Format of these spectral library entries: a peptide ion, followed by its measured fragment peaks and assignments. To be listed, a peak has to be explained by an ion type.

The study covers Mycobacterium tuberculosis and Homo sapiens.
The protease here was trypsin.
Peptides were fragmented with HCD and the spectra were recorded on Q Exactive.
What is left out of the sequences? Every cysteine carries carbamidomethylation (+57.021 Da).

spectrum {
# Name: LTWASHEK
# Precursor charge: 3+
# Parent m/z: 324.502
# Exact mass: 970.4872
#mass/charge	I %	assignment
110.071	88	imm H
129.102	33	y1-H2O
130.086	18	y1-NH3
147.112	20	y1
159.091	100	imm W
187.143	23	a2
215.138	6	b2
258.144	22	y2-H2O
276.155	21	y2
278.123	28	internal-ASH-H2O
296.134	49	internal-ASH
354.139	21	internal-SHE
370.671	16	y6-NH3²⁺
413.212	33	y3
425.174	30	internal-ASHE
500.245	32	y4
553.271	11	y5-H2O
571.281	68	y5
757.356	7	y6
}
Assignment confidence: very high, 99%